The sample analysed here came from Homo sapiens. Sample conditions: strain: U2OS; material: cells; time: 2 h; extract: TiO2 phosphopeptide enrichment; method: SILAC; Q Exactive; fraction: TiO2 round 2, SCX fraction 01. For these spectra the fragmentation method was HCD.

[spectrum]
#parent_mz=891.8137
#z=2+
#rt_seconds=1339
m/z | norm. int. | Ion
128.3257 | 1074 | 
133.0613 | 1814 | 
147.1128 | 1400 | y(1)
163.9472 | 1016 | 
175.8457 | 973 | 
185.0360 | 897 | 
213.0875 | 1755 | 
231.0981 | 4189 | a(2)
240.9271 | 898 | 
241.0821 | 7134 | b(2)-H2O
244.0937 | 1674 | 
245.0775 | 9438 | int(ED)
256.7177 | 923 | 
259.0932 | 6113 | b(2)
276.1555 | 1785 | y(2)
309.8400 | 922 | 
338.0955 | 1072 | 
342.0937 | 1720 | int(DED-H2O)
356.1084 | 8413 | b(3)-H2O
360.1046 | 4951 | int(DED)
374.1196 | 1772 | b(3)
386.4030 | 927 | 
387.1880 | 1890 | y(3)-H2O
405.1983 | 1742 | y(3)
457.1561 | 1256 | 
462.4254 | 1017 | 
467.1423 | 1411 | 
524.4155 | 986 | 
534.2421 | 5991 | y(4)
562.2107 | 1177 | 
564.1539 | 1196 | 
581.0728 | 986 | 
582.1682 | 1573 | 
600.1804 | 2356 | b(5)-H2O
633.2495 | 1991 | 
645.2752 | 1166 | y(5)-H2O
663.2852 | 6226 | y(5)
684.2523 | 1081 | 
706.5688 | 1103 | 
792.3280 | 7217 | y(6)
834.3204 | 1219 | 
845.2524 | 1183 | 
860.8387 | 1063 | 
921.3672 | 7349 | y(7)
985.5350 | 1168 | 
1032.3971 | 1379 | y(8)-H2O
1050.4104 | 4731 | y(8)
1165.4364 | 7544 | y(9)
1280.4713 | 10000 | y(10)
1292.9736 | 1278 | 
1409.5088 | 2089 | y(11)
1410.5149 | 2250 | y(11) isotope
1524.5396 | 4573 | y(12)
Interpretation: EEDEDDEEEEEEEK (very strong, 99%)
Mods: none; Molecular formula: C68H99N15O41; Calculated monoisotopic mass: 1781.6123 Da; Explained intensity: 77%; Bonds covered: 12 of 13; Source protein: Protein DEK (DEK, P35659); Residues: 35-48; Species: Homo sapiens; Observed mass: 1781.613 Da; Residues whose order the peaks leave open: none